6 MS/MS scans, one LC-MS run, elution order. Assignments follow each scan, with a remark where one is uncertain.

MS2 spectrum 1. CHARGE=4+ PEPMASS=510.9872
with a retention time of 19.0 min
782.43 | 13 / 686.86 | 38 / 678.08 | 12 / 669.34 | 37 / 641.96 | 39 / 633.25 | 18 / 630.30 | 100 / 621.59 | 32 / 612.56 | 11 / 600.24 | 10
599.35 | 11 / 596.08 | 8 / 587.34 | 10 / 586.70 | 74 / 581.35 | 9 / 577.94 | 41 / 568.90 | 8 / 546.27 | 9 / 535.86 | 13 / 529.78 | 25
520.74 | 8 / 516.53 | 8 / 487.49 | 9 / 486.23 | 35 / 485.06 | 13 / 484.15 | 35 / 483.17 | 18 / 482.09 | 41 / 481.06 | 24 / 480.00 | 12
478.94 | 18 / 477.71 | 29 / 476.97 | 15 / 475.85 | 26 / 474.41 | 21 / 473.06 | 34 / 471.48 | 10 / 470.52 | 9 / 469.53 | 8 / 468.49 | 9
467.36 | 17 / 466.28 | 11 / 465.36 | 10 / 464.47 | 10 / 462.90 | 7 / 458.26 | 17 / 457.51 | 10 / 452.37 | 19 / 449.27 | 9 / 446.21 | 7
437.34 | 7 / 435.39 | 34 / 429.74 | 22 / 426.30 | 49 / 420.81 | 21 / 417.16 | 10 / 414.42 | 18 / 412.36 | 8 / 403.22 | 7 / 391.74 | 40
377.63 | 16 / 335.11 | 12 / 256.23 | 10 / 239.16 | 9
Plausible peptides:
* VRPNSDLSNSTGQS[Phospho]PHHK	likely
* VRPNSDLSNST[Phospho]GQSPHHK	unlikely
Source protein: MAP/microtubule affinity-regulating kinase 3 (Mark3, Q03141)
Identified fragments (first sequence):
782.43 | 13 <b7> / 686.86 | 38 <y12(2+)> / 678.08 | 12 <unknown> / 669.34 | 37 <b6> / 641.96 | 39 <unknown> / 633.25 | 18 <unknown> / 630.30 | 100 <y11(2+)> / 621.59 | 32 <unknown> / 612.56 | 11 <unknown> / 600.24 | 10 <unknown>
599.35 | 11 <unknown> / 596.08 | 8 <unknown> / 587.34 | 10 <unknown> / 586.70 | 74 <unknown> / 581.35 | 9 <unknown> / 577.94 | 41 <unknown> / 568.90 | 8 <unknown> / 546.27 | 9 <unknown> / 535.86 | 13 <b10(2+)> / 529.78 | 25 <y9(2+)>
520.74 | 8 <y9-18(2+)> / 516.53 | 8 <unknown> / 487.49 | 9 <unknown> / 486.23 | 35 <unknown> / 485.06 | 13 <unknown> / 484.15 | 35 <unknown> / 483.17 | 18 <unknown> / 482.09 | 41 <unknown> / 481.06 | 24 <unknown> / 480.00 | 12 <unknown>
478.94 | 18 <unknown> / 477.71 | 29 <unknown> / 476.97 | 15 <unknown> / 475.85 | 26 <unknown> / 474.41 | 21 <unknown> / 473.06 | 34 <unknown> / 471.48 | 10 <unknown> / 470.52 | 9 <unknown> / 469.53 | 8 <unknown> / 468.49 | 9 <unknown>
467.36 | 17 <b4> / 466.28 | 11 <unknown> / 465.36 | 10 <unknown> / 464.47 | 10 <unknown> / 462.90 | 7 <unknown> / 458.26 | 17 <unknown> / 457.51 | 10 <unknown> / 452.37 | 19 <unknown> / 449.27 | 9 <b4-18> / 446.21 | 7 <unknown>
437.34 | 7 <y8-98(2+)> / 435.39 | 34 <b8(2+)> / 429.74 | 22 <unknown> / 426.30 | 49 <unknown> / 420.81 | 21 <unknown> / 417.16 | 10 <unknown> / 414.42 | 18 <unknown> / 412.36 | 8 <unknown> / 403.22 | 7 <y3-18> / 391.74 | 40 <b7(2+) or y10(3+)>
377.63 | 16 <unknown> / 335.11 | 12 <unknown> / 256.23 | 10 <b2> / 239.16 | 9 <b2-17>

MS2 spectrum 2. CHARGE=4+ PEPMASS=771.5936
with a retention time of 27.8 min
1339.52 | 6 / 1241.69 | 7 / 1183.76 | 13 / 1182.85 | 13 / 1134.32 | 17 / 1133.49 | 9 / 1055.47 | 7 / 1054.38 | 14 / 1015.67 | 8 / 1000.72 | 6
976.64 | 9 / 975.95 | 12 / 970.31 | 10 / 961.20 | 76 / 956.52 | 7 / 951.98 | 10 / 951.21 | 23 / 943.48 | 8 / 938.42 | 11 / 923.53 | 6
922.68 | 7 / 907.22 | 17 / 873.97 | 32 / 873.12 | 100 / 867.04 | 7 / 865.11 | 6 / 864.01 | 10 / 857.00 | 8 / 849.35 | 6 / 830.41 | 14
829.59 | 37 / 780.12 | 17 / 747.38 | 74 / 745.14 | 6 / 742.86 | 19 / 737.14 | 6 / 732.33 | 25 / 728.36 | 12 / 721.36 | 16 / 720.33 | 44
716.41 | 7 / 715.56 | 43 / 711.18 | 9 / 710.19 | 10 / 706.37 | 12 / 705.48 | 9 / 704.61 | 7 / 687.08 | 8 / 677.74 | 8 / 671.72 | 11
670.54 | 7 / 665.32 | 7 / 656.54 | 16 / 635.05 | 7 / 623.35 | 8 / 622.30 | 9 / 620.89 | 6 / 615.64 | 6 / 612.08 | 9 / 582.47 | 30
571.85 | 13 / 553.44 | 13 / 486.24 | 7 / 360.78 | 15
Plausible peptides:
* SAS[Phospho]QERSLDEGVSVEGEKEHEPHSSHR	possible
* SASQERS[Phospho]LDEGVSVEGEKEHEPHSSHR	unlikely
* S[Phospho]ASQERSLDEGVSVEGEKEHEPHSSHR	unlikely
Source protein: Voltage-dependent R-type calcium channel subunit alpha-1E (Cacna1e, Q61290)
Identified fragments (first sequence):
1339.52 | 6 <b12> / 1241.69 | 7 <b12-98> / 1183.76 | 13 <unknown> / 1182.85 | 13 <b21(2+)> / 1134.32 | 17 <unknown> / 1133.49 | 9 <b21-98(2+)> / 1055.47 | 7 <b9 iso1> / 1054.38 | 14 <b9> / 1015.67 | 8 <y18(2+)> / 1000.72 | 6 <b19-98(2+)>
976.64 | 9 <unknown> / 975.95 | 12 <y25(3+) or b18-18(2+)> / 970.31 | 10 <unknown> / 961.20 | 76 <unknown> / 956.52 | 7 <b9-98> / 951.98 | 10 <unknown> / 951.21 | 23 <y17(2+)> / 943.48 | 8 <unknown> / 938.42 | 11 <unknown> / 923.53 | 6 <unknown>
922.68 | 7 <y16(2+)> / 907.22 | 17 <unknown> / 873.97 | 32 <unknown> / 873.12 | 100 <y15(2+)> / 867.04 | 7 <unknown> / 865.11 | 6 <unknown> / 864.01 | 10 <y15-18(2+)> / 857.00 | 8 <unknown> / 849.35 | 6 <y7> / 830.41 | 14 <unknown>
829.59 | 37 <y14(2+)> / 780.12 | 17 <y13(2+)> / 747.38 | 74 <prec-98(4+)> / 745.14 | 6 <unknown> / 742.86 | 19 <unknown> / 737.14 | 6 <unknown> / 732.33 | 25 <unknown> / 728.36 | 12 <b7-98> / 721.36 | 16 <y6 iso1> / 720.33 | 44 <y6>
716.41 | 7 <unknown> / 715.56 | 43 <y12(2+) or y19(3+)> / 711.18 | 9 <unknown> / 710.19 | 10 <unknown> / 706.37 | 12 <unknown> / 705.48 | 9 <unknown> / 704.61 | 7 <unknown> / 687.08 | 8 <y11(2+)> / 677.74 | 8 <unknown> / 671.72 | 11 <unknown>
670.54 | 7 <b12(2+)> / 665.32 | 7 <unknown> / 656.54 | 16 <unknown> / 635.05 | 7 <unknown> / 623.35 | 8 <unknown> / 622.30 | 9 <y10(2+)> / 620.89 | 6 <b11(2+)> / 615.64 | 6 <unknown> / 612.08 | 9 <unknown> / 582.47 | 30 <y15(3+)>
571.85 | 13 <b11-98(2+)> / 553.44 | 13 <y14(3+)> / 486.24 | 7 <y4> / 360.78 | 15 <y6(2+)>

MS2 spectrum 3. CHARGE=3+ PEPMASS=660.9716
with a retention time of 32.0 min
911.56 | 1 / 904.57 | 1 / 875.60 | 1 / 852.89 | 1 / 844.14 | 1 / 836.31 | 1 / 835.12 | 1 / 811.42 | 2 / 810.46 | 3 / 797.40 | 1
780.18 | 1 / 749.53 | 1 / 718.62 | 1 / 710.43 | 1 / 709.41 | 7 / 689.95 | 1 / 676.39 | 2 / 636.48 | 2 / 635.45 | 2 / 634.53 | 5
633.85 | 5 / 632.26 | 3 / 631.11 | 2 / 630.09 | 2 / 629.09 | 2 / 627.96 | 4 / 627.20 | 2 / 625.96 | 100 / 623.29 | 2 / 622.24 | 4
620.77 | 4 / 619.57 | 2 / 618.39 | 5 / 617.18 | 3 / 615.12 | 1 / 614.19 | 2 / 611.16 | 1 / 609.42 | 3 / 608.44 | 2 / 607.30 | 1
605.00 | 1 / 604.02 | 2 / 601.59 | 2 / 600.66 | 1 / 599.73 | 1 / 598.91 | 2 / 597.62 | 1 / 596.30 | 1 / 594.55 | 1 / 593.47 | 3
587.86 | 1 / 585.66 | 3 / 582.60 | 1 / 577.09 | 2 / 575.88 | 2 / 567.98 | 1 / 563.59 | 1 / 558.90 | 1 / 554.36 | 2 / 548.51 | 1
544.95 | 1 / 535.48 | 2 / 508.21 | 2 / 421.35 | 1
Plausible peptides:
* FKGSDGSTSSDTTSNSFVR via the M+1 peak	probable
Modified residues: none
Molecular formula: C81H126N24O34
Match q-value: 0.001
Order not fixed by the main ion series: F1-T12, N15-R19
Identified fragments:
911.56 | 1 <unknown> / 904.57 | 1 <unknown> / 875.60 | 1 <unknown> / 852.89 | 1 <unknown> / 844.14 | 1 <unknown> / 836.31 | 1 <unknown> / 835.12 | 1 <unknown> / 811.42 | 2 <y7 iso1> / 810.46 | 3 <y7> / 797.40 | 1 <unknown>
780.18 | 1 <unknown> / 749.53 | 1 <unknown> / 718.62 | 1 <unknown> / 710.43 | 1 <y6 iso1> / 709.41 | 7 <y6> / 689.95 | 1 <unknown> / 676.39 | 2 <unknown> / 636.48 | 2 <unknown> / 635.45 | 2 <unknown> / 634.53 | 5 <unknown>
633.85 | 5 <unknown> / 632.26 | 3 <unknown> / 631.11 | 2 <unknown> / 630.09 | 2 <unknown> / 629.09 | 2 <unknown> / 627.96 | 4 <unknown> / 627.20 | 2 <unknown> / 625.96 | 100 <unknown> / 623.29 | 2 <y5 iso1> / 622.24 | 4 <y5>
620.77 | 4 <unknown> / 619.57 | 2 <unknown> / 618.39 | 5 <unknown> / 617.18 | 3 <unknown> / 615.12 | 1 <unknown> / 614.19 | 2 <unknown> / 611.16 | 1 <unknown> / 609.42 | 3 <unknown> / 608.44 | 2 <unknown> / 607.30 | 1 <unknown>
605.00 | 1 <unknown> / 604.02 | 2 <unknown> / 601.59 | 2 <unknown> / 600.66 | 1 <unknown> / 599.73 | 1 <unknown> / 598.91 | 2 <unknown> / 597.62 | 1 <unknown> / 596.30 | 1 <unknown> / 594.55 | 1 <unknown> / 593.47 | 3 <unknown>
587.86 | 1 <unknown> / 585.66 | 3 <unknown> / 582.60 | 1 <unknown> / 577.09 | 2 <unknown> / 575.88 | 2 <unknown> / 567.98 | 1 <unknown> / 563.59 | 1 <unknown> / 558.90 | 1 <unknown> / 554.36 | 2 <unknown> / 548.51 | 1 <unknown>
544.95 | 1 <unknown> / 535.48 | 2 <unknown> / 508.21 | 2 <unknown> / 421.35 | 1 <unknown>

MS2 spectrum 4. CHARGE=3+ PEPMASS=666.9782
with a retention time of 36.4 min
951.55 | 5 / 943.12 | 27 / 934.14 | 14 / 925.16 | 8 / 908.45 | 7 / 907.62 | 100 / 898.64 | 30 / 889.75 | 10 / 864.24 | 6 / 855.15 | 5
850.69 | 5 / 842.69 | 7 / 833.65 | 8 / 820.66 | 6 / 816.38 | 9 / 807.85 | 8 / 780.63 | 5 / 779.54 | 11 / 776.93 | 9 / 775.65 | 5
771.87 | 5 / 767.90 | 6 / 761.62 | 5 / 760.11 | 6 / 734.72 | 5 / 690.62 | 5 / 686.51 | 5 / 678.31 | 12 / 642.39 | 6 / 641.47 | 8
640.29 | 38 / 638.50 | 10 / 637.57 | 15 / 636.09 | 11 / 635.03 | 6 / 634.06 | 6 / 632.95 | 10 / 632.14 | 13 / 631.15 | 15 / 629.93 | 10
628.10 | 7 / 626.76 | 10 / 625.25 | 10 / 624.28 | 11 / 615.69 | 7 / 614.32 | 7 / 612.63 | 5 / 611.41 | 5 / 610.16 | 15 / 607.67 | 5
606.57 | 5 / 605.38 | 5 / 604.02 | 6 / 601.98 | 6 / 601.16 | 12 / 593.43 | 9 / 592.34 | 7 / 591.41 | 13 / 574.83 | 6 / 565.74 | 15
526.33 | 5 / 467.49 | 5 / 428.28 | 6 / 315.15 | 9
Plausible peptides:
* IASSYHSEGDGDTSYLPAK via the M+1 peak	confident
Modified residues: none
Molecular formula: C86H128N22O33
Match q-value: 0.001
Source protein: Disks large homolog 5 (Dlg5, E9Q9R9)
Order not fixed by the main ion series: S3-S7, E8-D10, G11-D12, P17-K19
Identified fragments:
951.55 | 5 <y9> / 943.12 | 27 <y18(2+)> / 934.14 | 14 <unknown> / 925.16 | 8 <unknown> / 908.45 | 7 <unknown> / 907.62 | 100 <y17(2+)> / 898.64 | 30 <y17-18(2+)> / 889.75 | 10 <unknown> / 864.24 | 6 <unknown> / 855.15 | 5 <unknown>
850.69 | 5 <unknown> / 842.69 | 7 <unknown> / 833.65 | 8 <b16-18(2+)> / 820.66 | 6 <unknown> / 816.38 | 9 <unknown> / 807.85 | 8 <unknown> / 780.63 | 5 <y7 iso1> / 779.54 | 11 <y7> / 776.93 | 9 <b15-18(2+)> / 775.65 | 5 <unknown>
771.87 | 5 <unknown> / 767.90 | 6 <unknown> / 761.62 | 5 <unknown> / 760.11 | 6 <unknown> / 734.72 | 5 <unknown> / 690.62 | 5 <unknown> / 686.51 | 5 <unknown> / 678.31 | 12 <y6> / 642.39 | 6 <unknown> / 641.47 | 8 <unknown>
640.29 | 38 <unknown> / 638.50 | 10 <unknown> / 637.57 | 15 <unknown> / 636.09 | 11 <unknown> / 635.03 | 6 <unknown> / 634.06 | 6 <unknown> / 632.95 | 10 <unknown> / 632.14 | 13 <unknown> / 631.15 | 15 <unknown> / 629.93 | 10 <unknown>
628.10 | 7 <unknown> / 626.76 | 10 <y12(2+)> / 625.25 | 10 <unknown> / 624.28 | 11 <unknown> / 615.69 | 7 <unknown> / 614.32 | 7 <unknown> / 612.63 | 5 <unknown> / 611.41 | 5 <unknown> / 610.16 | 15 <b12(2+)> / 607.67 | 5 <unknown>
606.57 | 5 <unknown> / 605.38 | 5 <unknown> / 604.02 | 6 <unknown> / 601.98 | 6 <unknown> / 601.16 | 12 <unknown> / 593.43 | 9 <unknown> / 592.34 | 7 <unknown> / 591.41 | 13 <y5> / 574.83 | 6 <unknown> / 565.74 | 15 <unknown>
526.33 | 5 <unknown> / 467.49 | 5 <unknown> / 428.28 | 6 <y4> / 315.15 | 9 <y3>

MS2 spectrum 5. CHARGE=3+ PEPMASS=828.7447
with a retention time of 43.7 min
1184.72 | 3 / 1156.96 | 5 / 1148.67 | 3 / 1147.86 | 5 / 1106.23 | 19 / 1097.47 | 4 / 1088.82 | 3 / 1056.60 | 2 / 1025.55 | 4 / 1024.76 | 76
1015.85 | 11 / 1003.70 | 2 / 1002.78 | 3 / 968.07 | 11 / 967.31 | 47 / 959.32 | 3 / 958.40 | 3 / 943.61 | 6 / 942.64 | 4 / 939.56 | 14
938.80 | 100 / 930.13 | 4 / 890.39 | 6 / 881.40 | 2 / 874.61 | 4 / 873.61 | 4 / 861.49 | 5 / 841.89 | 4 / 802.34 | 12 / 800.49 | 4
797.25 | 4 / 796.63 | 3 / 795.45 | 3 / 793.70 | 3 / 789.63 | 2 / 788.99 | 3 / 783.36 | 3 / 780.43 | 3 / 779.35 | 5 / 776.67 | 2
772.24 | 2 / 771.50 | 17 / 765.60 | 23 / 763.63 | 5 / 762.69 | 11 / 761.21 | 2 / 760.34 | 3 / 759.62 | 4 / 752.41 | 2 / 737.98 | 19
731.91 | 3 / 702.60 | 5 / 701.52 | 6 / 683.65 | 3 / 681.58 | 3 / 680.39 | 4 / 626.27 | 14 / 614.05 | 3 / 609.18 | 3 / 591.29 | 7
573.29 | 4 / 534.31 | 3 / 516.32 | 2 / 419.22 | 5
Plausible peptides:
* TATYN[Deamidated]GPPASPSLSHEATPLSQTR	probable
Modified residues: deamidation on N5
Molecular formula: C106H166N30O39
Order not fixed by the main ion series: T1-A2, P7-S10, P11-E16, P19-R24
Identified fragments:
1184.72 | 3 <unknown> / 1156.96 | 5 <unknown> / 1148.67 | 3 <unknown> / 1147.86 | 5 <unknown> / 1106.23 | 19 <y21(2+)> / 1097.47 | 4 <unknown> / 1088.82 | 3 <unknown> / 1056.60 | 2 <unknown> / 1025.55 | 4 <unknown> / 1024.76 | 76 <y20(2+)>
1015.85 | 11 <y20-18(2+) or y20-17(2+)> / 1003.70 | 2 <unknown> / 1002.78 | 3 <unknown> / 968.07 | 11 <unknown> / 967.31 | 47 <y19(2+)> / 959.32 | 3 <unknown> / 958.40 | 3 <unknown> / 943.61 | 6 <unknown> / 942.64 | 4 <unknown> / 939.56 | 14 <unknown>
938.80 | 100 <y18(2+)> / 930.13 | 4 <unknown> / 890.39 | 6 <unknown> / 881.40 | 2 <unknown> / 874.61 | 4 <unknown> / 873.61 | 4 <y8> / 861.49 | 5 <unknown> / 841.89 | 4 <unknown> / 802.34 | 12 <y7> / 800.49 | 4 <unknown>
797.25 | 4 <unknown> / 796.63 | 3 <unknown> / 795.45 | 3 <unknown> / 793.70 | 3 <unknown> / 789.63 | 2 <unknown> / 788.99 | 3 <unknown> / 783.36 | 3 <unknown> / 780.43 | 3 <unknown> / 779.35 | 5 <unknown> / 776.67 | 2 <unknown>
772.24 | 2 <unknown> / 771.50 | 17 <y22(3+)> / 765.60 | 23 <y22-18(3+)> / 763.63 | 5 <unknown> / 762.69 | 11 <y14(2+)> / 761.21 | 2 <unknown> / 760.34 | 3 <unknown> / 759.62 | 4 <unknown> / 752.41 | 2 <unknown> / 737.98 | 19 <y21(3+)>
731.91 | 3 <unknown> / 702.60 | 5 <unknown> / 701.52 | 6 <y6> / 683.65 | 3 <unknown> / 681.58 | 3 <unknown> / 680.39 | 4 <unknown> / 626.27 | 14 <y18(3+)> / 614.05 | 3 <unknown> / 609.18 | 3 <b6> / 591.29 | 7 <b6-18>
573.29 | 4 <unknown> / 534.31 | 3 <unknown> / 516.32 | 2 <unknown> / 419.22 | 5 <b4-18>

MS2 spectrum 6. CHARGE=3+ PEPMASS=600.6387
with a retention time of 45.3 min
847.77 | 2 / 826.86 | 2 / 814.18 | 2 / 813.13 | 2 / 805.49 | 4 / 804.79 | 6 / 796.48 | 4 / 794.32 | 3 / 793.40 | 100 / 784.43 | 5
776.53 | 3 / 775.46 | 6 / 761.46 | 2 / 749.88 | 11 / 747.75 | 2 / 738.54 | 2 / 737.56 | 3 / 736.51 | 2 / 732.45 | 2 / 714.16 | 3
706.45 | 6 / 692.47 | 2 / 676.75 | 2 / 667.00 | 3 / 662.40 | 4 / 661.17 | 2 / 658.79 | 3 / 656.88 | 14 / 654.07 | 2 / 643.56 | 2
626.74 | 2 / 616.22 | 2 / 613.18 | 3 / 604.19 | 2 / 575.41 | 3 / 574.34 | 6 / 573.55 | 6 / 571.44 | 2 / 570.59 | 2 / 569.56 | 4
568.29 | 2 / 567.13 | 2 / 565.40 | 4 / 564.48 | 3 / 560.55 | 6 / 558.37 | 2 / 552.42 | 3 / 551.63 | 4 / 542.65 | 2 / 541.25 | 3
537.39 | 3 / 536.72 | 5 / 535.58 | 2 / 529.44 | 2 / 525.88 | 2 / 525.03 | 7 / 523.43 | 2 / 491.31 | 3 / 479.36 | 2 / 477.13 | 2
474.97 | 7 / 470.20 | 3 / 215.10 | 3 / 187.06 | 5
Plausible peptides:
* TANC[Carbamidomethyl]TLANTNYVNITK via the M+2 peak	possible
Identified fragments:
847.77 | 2 <unknown> / 826.86 | 2 <unknown> / 814.18 | 2 <unknown> / 813.13 | 2 <unknown> / 805.49 | 4 <unknown> / 804.79 | 6 <unknown> / 796.48 | 4 <unknown> / 794.32 | 3 <unknown> / 793.40 | 100 <unknown> / 784.43 | 5 <unknown>
776.53 | 3 <unknown> / 775.46 | 6 <unknown> / 761.46 | 2 <unknown> / 749.88 | 11 <unknown> / 747.75 | 2 <unknown> / 738.54 | 2 <unknown> / 737.56 | 3 <unknown> / 736.51 | 2 <unknown> / 732.45 | 2 <unknown> / 714.16 | 3 <unknown>
706.45 | 6 <unknown> / 692.47 | 2 <unknown> / 676.75 | 2 <unknown> / 667.00 | 3 <unknown> / 662.40 | 4 <unknown> / 661.17 | 2 <b6> / 658.79 | 3 <unknown> / 656.88 | 14 <unknown> / 654.07 | 2 <unknown> / 643.56 | 2 <unknown>
626.74 | 2 <unknown> / 616.22 | 2 <unknown> / 613.18 | 3 <unknown> / 604.19 | 2 <unknown> / 575.41 | 3 <y5 iso1> / 574.34 | 6 <y5> / 573.55 | 6 <unknown> / 571.44 | 2 <unknown> / 570.59 | 2 <unknown> / 569.56 | 4 <unknown>
568.29 | 2 <unknown> / 567.13 | 2 <unknown> / 565.40 | 4 <unknown> / 564.48 | 3 <unknown> / 560.55 | 6 <unknown> / 558.37 | 2 <unknown> / 552.42 | 3 <unknown> / 551.63 | 4 <unknown> / 542.65 | 2 <unknown> / 541.25 | 3 <unknown>
537.39 | 3 <unknown> / 536.72 | 5 <unknown> / 535.58 | 2 <unknown> / 529.44 | 2 <unknown> / 525.88 | 2 <unknown> / 525.03 | 7 <unknown> / 523.43 | 2 <unknown> / 491.31 | 3 <unknown> / 479.36 | 2 <unknown> / 477.13 | 2 <unknown>
474.97 | 7 <unknown> / 470.20 | 3 <unknown> / 215.10 | 3 <unknown> / 187.06 | 5 <unknown>

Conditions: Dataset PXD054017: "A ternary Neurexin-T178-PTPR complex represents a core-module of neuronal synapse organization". Species listed for the study: Mus musculus and Rattus norvegicus. The sample: material: brain membrane fraction; treatment: affinity purification with anti-CAC1E; method: Orbitrap Elite, CID top10. The sample was digested using trypsin. Fragmented using CID. MS2 resolution: low (0.5 m/z tolerance).